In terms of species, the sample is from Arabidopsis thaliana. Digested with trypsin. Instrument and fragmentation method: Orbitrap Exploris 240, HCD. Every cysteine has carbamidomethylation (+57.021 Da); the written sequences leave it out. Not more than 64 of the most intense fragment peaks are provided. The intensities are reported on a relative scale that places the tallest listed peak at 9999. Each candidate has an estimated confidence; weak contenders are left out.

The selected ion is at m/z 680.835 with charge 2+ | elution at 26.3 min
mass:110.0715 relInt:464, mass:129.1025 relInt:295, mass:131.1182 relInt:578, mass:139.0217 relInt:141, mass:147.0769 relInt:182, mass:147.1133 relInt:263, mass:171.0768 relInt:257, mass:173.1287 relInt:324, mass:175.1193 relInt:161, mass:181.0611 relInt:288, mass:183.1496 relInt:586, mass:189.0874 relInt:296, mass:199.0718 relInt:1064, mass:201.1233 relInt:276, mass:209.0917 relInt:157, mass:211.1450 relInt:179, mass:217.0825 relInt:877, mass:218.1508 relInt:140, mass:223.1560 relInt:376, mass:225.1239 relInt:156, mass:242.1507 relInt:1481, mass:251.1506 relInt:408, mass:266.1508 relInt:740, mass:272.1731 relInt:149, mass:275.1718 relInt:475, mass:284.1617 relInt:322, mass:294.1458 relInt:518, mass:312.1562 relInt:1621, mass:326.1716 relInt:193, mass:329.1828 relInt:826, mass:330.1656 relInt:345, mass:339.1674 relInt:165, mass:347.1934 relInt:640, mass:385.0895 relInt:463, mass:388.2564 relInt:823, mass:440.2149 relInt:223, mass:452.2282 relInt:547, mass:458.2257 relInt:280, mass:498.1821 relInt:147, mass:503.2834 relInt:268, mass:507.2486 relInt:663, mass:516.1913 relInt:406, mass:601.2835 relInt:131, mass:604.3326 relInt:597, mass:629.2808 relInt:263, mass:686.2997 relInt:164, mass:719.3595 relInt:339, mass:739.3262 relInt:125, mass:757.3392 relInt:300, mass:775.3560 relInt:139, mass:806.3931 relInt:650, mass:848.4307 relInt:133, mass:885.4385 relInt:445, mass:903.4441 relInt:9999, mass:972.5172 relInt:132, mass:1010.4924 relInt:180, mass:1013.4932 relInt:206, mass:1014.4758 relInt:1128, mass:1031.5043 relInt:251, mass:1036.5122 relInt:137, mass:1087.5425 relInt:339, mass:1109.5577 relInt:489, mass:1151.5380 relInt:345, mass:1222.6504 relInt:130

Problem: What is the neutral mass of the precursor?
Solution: It is 1359.655 Da, since (m/z − 1.00728) × 2 gives that value.

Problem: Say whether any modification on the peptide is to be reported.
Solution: No, none to report.

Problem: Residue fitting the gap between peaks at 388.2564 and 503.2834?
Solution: The distance between the peaks is 115.0270, which fits the residue mass of aspartate (D), 115.0269.

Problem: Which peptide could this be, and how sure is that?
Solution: ESLQPSDTDLGAK (confident)

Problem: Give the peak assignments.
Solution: 129.10 [y1-H2O]; 147.11 [y1]; 189.09 [a2]; 199.07 [b2-H2O]; 201.12 [y2-NH3]; 217.08 [b2]; 218.15 [y2]; 242.15 [int. LQ]; 275.17 [y3]; 312.16 [b3-H2O]; 329.18 [int. SLQ]; 330.17 [b3]; 388.26 [y4]; 440.21 [b4-H2O]; 452.23 [y9²⁺]; 458.23 [b4]; 503.28 [y5]; 507.25 [y10-H2O²⁺]; 516.19 [int. PSDTD]; 604.33 [y6]; 629.28 [int. PSDTDL]; 719.36 [y7]; 739.33 [b7-H2O]; 757.34 [b7]; 806.39 [y8]; 885.44 [y9-H2O]; 903.44 [y9]; 1013.49 [y10-H2O]; 1014.48 [y10-NH3]; 1031.50 [y10]

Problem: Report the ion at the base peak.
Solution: At m/z 903.4441: y9, corresponding to the last 9 residues (PSDTDLGAK), charge 1+.

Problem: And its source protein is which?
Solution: Oxygen-evolving enhancer protein 1-1, chloroplastic (PSBO1, P23321), residues 304 to 316 (not unique: other genes encoding it, 5).